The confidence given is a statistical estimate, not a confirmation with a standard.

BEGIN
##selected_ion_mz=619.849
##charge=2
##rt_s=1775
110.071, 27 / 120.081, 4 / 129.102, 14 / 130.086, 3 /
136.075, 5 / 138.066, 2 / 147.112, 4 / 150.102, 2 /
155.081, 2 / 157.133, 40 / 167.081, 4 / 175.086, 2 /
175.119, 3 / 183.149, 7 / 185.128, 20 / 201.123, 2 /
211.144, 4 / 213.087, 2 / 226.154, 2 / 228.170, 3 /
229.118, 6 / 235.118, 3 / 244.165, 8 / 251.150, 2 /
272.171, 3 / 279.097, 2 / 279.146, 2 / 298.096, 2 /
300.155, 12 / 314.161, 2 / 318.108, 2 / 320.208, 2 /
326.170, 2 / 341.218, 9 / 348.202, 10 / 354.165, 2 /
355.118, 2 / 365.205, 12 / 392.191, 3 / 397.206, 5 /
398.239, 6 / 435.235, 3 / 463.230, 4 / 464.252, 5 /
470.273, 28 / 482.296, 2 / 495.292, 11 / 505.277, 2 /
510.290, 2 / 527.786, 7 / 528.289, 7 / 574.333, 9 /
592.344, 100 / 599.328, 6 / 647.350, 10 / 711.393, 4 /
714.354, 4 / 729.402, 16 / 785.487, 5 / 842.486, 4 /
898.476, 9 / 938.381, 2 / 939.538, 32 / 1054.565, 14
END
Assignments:
y1	147.112
y2	244.165
y3	341.218
y4	398.239
y5	495.292
y6	592.344
y7	729.402
y7 2+	365.205
y8	842.486
y9	939.538
y9 2+	470.273
y10	1054.565
y10 2+	527.786
b2	185.128
b3	300.155
b4	397.206
b5	510.290
b6	647.350
b9	898.476
y1-H2O	129.102
y1-NH3	130.086
y2-H2O	226.154
a2	157.133
a5	482.296
internal PG	155.081
internal PL-CO	183.149
internal LD-CO	201.123
internal PL	211.144
internal DP	213.087
internal LD	229.118
internal HP	235.118
internal LH	251.150
internal LDP	326.170
internal PLH	348.202
internal DPLH	463.230
internal PLHPPG	599.328
Imm-H	110.071
y10 2+ iso1	528.289
Best match: ALDPLHPPGPPK, probability 99%
Theoretical neutral mass: 1237.6819 Da | Backbone bonds with an ion: 10 of 11 | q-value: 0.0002 | Source protein: Titin (TTN, Q8WZ42)

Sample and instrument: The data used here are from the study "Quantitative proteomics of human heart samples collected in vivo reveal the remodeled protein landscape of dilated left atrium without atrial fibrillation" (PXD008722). Taxon: Homo sapiens. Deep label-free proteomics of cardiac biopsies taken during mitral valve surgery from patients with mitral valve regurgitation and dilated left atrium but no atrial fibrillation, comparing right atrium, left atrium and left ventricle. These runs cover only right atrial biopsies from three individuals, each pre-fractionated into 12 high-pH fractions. Protease used: trypsin. Instrument: Q Exactive (fragmentation by HCD).